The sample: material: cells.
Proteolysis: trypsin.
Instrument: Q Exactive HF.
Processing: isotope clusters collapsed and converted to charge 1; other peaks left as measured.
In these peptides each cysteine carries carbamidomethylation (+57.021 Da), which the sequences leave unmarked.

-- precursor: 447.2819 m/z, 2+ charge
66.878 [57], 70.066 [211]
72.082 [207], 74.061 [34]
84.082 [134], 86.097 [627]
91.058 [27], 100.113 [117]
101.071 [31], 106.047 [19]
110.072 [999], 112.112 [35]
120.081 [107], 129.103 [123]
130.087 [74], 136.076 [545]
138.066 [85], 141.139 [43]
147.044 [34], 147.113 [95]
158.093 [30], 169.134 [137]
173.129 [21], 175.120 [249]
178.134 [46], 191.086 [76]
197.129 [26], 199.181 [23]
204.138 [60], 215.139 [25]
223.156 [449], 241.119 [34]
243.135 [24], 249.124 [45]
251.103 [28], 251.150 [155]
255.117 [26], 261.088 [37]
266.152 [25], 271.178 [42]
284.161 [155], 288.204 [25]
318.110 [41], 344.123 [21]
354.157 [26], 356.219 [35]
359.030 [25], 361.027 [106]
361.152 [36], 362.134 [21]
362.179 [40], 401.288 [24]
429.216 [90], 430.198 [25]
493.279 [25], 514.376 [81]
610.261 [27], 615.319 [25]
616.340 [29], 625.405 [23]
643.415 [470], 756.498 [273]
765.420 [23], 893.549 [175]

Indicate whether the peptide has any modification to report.
No.

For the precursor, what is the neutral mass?
Neutral mass: 892.549 Da; formula: (m/z − 1.00728) × 2.

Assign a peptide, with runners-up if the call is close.
HIEIIIR (99%)

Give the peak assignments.
y1	175.120
y2	288.204
y3	401.288
y4	514.376
y5	643.415
y6	756.498
b2	251.150
b4	493.279
y1-NH3	158.093
y2-NH3	271.178
y5-H2O	625.405
b3-H2O	362.179
a2	223.156
int IE-CO	215.139
int IE	243.135
int IEI	356.219
immonium L/I	86.097
immonium H	110.072

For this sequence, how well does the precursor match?
Compared with the calculated m/z (447.2820), the error amounts to -0.2 ppm.

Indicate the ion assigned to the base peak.
Ion: immonium H. m/z: 110.072. Corresponds to the immonium ion of histidine.